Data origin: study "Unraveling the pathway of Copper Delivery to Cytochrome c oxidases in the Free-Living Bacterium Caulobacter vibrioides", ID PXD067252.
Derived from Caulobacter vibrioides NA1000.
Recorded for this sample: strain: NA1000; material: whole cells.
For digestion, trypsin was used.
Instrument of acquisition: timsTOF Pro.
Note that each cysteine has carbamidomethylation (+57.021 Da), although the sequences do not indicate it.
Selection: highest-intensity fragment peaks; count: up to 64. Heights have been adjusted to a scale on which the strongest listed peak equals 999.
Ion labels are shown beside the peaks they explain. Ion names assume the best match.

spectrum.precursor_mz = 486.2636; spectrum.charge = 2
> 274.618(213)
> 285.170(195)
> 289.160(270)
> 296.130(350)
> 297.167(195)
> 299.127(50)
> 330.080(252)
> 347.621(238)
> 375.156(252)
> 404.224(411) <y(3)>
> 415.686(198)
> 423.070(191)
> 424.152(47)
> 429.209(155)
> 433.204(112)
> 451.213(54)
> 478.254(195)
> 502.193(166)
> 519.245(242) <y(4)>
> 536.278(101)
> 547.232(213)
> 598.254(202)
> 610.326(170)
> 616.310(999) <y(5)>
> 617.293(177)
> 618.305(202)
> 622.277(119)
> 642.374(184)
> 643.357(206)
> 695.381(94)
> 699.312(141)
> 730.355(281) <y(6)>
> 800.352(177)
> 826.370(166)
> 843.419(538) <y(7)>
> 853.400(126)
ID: KINPDTQR
Reliability: 99%
Mods: none
Monoisotopic mass: 970.5196 Da
Error: -7.1 ppm
Explained intensity: 31%
Neutral mass: 970.513 Da
Order not fixed by the main ion series: T6-R8